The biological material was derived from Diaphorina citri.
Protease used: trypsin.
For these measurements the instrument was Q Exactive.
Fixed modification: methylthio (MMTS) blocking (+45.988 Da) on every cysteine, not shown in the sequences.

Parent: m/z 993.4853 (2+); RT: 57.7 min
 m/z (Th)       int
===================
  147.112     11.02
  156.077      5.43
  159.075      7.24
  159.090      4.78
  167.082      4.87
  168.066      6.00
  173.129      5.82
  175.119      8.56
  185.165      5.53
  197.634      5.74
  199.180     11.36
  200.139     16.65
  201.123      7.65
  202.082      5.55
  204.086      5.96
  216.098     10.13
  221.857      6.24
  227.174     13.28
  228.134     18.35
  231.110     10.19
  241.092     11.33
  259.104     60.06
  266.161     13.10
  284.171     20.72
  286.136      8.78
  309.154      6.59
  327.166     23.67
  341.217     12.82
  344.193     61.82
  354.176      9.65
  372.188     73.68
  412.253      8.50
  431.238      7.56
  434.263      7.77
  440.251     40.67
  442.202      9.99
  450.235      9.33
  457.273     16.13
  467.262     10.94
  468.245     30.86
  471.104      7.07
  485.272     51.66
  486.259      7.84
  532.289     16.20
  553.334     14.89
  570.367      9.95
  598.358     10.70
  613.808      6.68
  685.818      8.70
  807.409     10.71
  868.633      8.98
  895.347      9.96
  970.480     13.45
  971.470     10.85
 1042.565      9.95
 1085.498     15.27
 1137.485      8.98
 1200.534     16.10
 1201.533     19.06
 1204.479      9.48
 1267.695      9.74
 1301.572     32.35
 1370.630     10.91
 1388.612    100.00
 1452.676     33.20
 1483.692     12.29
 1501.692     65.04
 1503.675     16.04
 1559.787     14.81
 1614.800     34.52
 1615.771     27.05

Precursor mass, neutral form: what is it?
From (m/z − 1.00728) × 2 we get 1984.956 Da.

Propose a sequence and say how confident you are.
GSNILISTDDYFQTFHK, probability 99%

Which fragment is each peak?
147.112 y1; 173.129 internal IS-28; 199.180 internal IL-28; 200.139 internal NI-28; 201.123 internal IS; 202.082 internal SN; 227.174 internal IL; 228.134 internal NI; 231.110 a3; 241.092 b3-18; 259.104 b3; 266.161 y2-18; 284.171 y2; 341.217 internal NIL; 344.193 a4; 354.176 b4-18; 372.188 b4; 431.238 y3; 457.273 a5; 467.262 b5-18; 468.245 b5-17; 485.272 b5; 532.289 y4; 598.358 b6; 685.818 y11-18^2; 807.409 y6; 970.480 y7; 1085.498 y8; 1200.534 y9; 1201.533 y9 iso1; 1301.572 y10; 1388.612 y11; 1483.692 y12-18; 1501.692 y12; 1614.800 y13

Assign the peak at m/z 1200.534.
m/z 1200.534 is due to y9, that is, the last 9 residues (DDYFQTFHK), charge 1+.

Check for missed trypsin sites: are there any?
No site was missed.

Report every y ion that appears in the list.
y1, y2, y3, y4, y6, y7, y8, y9, y10, y11, y12 and y13.